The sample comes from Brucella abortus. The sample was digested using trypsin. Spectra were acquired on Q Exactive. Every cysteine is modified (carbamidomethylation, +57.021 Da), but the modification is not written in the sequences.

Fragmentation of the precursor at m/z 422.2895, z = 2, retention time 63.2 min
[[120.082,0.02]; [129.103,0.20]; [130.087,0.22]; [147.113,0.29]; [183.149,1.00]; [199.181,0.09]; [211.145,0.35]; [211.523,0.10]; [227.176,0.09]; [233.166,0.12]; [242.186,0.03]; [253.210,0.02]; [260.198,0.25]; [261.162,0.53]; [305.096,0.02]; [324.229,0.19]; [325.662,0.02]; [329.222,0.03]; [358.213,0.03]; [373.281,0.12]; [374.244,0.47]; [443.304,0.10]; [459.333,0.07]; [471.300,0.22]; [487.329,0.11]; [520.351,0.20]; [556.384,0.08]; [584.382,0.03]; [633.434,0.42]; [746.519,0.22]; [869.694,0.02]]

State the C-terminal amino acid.
Residue: lysine (K).

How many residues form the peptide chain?
Residue count: 7.

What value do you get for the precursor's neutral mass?
Multiplying (m/z − 1.00728) by 2 gives a neutral mass of 842.564 Da.

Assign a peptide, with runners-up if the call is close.
PIIFLIK - confident, 99%

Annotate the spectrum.
147.113 y(1) +K; 260.198 y(2) +I; 373.281 y(3) +L; 520.351 y(4) +F; 633.434 y(5) +I; 746.519 y(6) +I; 211.145 b(2) +PI; 324.229 b(3) +I; 471.300 b(4) +F; 584.382 b(5) +L; 129.103 y(1)-H2O; 130.087 y(1)-NH3; 242.186 y(2)-H2O; 183.149 a(2); 443.304 a(4); 556.384 a(5); 199.181 int(II-CO); 227.176 int(II); 233.166 int(IF-CO); 261.162 int(IF); 374.244 int(IIF); 487.329 int(IIFL); 120.082 immonium F

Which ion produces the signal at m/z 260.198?
The signal at m/z 260.198 corresponds to y(2), namely the last 2 residues (IK), charge 1+.

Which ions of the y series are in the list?
y1, y2, y3, y4, y5 and y6.

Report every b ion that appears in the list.
b2, b3, b4 and b5.

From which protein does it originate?
6-phosphogluconate dehydrogenase, decarboxylating (gnd, Q579X5), residues 71 to 77.